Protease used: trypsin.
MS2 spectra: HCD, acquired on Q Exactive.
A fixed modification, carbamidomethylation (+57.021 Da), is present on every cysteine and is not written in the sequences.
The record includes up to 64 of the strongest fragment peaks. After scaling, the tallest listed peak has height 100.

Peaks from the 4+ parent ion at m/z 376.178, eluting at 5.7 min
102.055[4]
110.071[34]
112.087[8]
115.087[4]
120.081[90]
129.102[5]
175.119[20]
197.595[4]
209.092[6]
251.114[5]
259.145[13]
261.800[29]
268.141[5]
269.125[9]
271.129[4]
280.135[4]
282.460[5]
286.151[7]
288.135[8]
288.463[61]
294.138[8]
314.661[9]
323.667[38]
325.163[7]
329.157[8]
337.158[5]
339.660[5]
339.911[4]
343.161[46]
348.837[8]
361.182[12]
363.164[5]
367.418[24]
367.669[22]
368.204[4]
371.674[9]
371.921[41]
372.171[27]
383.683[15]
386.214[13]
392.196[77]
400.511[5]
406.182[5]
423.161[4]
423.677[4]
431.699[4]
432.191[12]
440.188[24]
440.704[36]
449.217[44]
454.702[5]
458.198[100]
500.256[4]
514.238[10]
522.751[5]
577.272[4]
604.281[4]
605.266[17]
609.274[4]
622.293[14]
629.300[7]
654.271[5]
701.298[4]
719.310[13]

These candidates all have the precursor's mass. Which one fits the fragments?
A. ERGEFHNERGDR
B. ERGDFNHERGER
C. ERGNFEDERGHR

Answer: B, ERGDFNHERGER. Matched b and y ions per candidate: 3 for A, 14 for B and 4 for C.

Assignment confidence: very high, 99%
Assignments:
102.055  a1
110.071  imm. H
112.087  imm. R-NH3
120.081  imm. F
175.119  y1
259.145  y4++
261.800  y6+++
268.141  b2-H2O
269.125  b2-NH3
286.151  b2
314.661  y5-H2O++
323.667  y5++
325.163  b3-H2O
329.157  int RGD
348.837  y8+++
361.182  y3
371.674  prec-H2O++++
371.921  prec-NH3++++
372.171  prec-NH3++++ iso1
383.683  y6-NH3++
392.196  y6++
406.182  y10+++
440.188  b4-H2O
440.704  y7-NH3++
449.217  y7++
458.198  b4
500.256  y4-NH3
514.238  y8-NH3++
522.751  y8++
577.272  a5
605.266  b5
629.300  y5-NH3
701.298  b6-H2O
719.310  b6